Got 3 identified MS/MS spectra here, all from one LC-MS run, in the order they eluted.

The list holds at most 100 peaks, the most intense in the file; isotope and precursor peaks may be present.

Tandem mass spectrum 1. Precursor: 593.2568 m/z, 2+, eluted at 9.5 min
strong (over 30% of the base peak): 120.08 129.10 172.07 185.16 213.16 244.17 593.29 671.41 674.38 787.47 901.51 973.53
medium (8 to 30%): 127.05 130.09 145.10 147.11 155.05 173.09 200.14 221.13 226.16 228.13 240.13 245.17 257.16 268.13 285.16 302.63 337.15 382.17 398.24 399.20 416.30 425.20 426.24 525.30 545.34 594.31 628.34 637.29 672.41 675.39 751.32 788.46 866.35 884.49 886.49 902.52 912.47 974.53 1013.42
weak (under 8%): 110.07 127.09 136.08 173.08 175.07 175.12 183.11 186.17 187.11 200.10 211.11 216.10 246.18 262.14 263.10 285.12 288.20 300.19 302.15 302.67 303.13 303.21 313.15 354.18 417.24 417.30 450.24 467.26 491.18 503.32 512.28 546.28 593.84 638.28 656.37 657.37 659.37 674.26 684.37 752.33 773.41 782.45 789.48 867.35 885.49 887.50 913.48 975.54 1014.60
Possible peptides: {"ATFDNPDYDK": "90%"}
Chemical formula: C52H72N12O20; Intensity explained: 17%; Organism: Brachypodium distachyon
Peak identities: {"147.11": "y1", "262.14": "y2", "425.20": "y3", "637.29": "y5", "751.32": "y6", "866.35": "y7", "1013.42": "y8", "173.09": "b2", "129.10": "y1-H2O", "130.09": "y1-NH3", "302.15": "b3-H2O", "145.10": "a2", "120.08": "immonium F", "136.08": "immonium Y", "638.28": "y5 iso1", "752.33": "y6 iso1", "867.35": "y7 iso1"}

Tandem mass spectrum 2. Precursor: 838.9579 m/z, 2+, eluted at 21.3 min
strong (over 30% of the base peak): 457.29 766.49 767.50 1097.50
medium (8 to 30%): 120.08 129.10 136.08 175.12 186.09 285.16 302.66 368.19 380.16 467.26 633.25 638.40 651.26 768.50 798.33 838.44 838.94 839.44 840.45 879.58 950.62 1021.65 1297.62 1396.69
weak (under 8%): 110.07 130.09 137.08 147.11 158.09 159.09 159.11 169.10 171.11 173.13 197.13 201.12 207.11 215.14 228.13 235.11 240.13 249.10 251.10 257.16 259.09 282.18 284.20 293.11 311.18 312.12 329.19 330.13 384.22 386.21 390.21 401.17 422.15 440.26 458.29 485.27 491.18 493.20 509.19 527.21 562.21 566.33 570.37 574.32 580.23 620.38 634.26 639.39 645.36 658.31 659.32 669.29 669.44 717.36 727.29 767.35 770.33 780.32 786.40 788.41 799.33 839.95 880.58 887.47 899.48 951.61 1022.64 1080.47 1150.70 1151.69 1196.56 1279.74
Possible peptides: {"FSYEEAAIPVIPGRK": "99%"}
Chemical formula: C78H121N19O22; Intensity explained: 50%; Organism: Brachypodium distachyon
Peak identities: {"147.11": "y1", "457.29": "y4", "570.37": "y5", "669.44": "y6", "766.49": "y7", "879.58": "y8", "950.62": "y9", "1021.65": "y10", "1150.70": "y11", "1279.74": "y12", "235.11": "b2", "527.21": "b4", "727.29": "b6", "798.33": "b7", "129.10": "y1-H2O", "130.09": "y1-NH3", "440.26": "y4-NH3", "380.16": "b3-H2O", "780.32": "b7-H2O", "207.11": "a2", "770.33": "a7", "197.13": "internal PV", "251.10": "internal SY", "259.09": "internal EE", "282.18": "internal AIP", "293.11": "internal YE", "312.12": "internal EEA-H2O", "330.13": "internal EEA", "401.17": "internal EEAA", "422.15": "internal YEE", "493.20": "internal YEEA", "120.08": "immonium F", "136.08": "immonium Y", "137.08": "immonium Y iso1", "458.29": "y4 iso1", "767.50": "y7 iso1", "768.50": "y7 iso2", "799.33": "b7 iso1", "880.58": "y8 iso1"}

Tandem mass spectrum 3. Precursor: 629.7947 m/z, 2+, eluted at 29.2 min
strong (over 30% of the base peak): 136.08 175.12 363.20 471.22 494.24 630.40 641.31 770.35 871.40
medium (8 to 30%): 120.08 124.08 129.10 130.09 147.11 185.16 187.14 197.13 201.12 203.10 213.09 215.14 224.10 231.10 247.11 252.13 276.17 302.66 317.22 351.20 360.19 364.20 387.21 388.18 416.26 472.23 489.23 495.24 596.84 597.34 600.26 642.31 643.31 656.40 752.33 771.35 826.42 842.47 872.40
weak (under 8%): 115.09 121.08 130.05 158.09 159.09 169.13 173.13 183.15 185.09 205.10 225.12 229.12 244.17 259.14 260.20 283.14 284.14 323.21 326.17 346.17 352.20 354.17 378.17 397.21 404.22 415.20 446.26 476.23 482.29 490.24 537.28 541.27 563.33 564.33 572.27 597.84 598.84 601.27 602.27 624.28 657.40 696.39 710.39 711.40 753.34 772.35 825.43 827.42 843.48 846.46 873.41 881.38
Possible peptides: {"[-17.0265]-QYLTEFMSTR": "99%"}
Chemical formula: C56H83N13O18S; Intensity explained: 63%; Organism: Brachypodium distachyon
Peak identities: {"175.12": "y1", "276.17": "y2", "363.20": "y3", "494.24": "y4", "641.31": "y5", "770.35": "y6", "871.40": "y7", "388.18": "b3", "489.23": "b4", "158.09": "y1-NH3", "259.14": "y2-NH3", "346.17": "y3-NH3", "476.23": "y4-H2O", "624.28": "y5-NH3", "752.33": "y6-H2O", "471.22": "b4-H2O", "600.26": "b5-H2O", "247.11": "a2", "360.19": "a3", "187.14": "internal LT-CO", "197.13": "internal LT-H2O", "203.10": "internal TE-CO", "213.09": "internal TE-H2O", "215.14": "internal LT", "231.10": "internal TE", "378.17": "internal TEF", "120.08": "immonium F", "136.08": "immonium Y", "121.08": "immonium F iso1", "364.20": "y3 iso1", "472.23": "b4-H2O iso1", "490.24": "b4 iso1", "495.24": "y4 iso1", "601.27": "b5-H2O iso1", "642.31": "y5 iso1", "753.34": "y6-H2O iso1", "771.35": "y6 iso1", "772.35": "y6 iso2", "872.40": "y7 iso1", "873.41": "y7 iso2"}

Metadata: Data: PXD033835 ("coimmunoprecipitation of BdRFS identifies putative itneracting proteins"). The sample was prepared from Brachypodium distachyon. Sample details: material: leaf; health: healthy; extract: co-immunoprecipitation eluate, in-gel trypsin digest. The digestion used trypsin. The mass spectrometer used was Q Exactive HF, with HCD as the fragmentation method.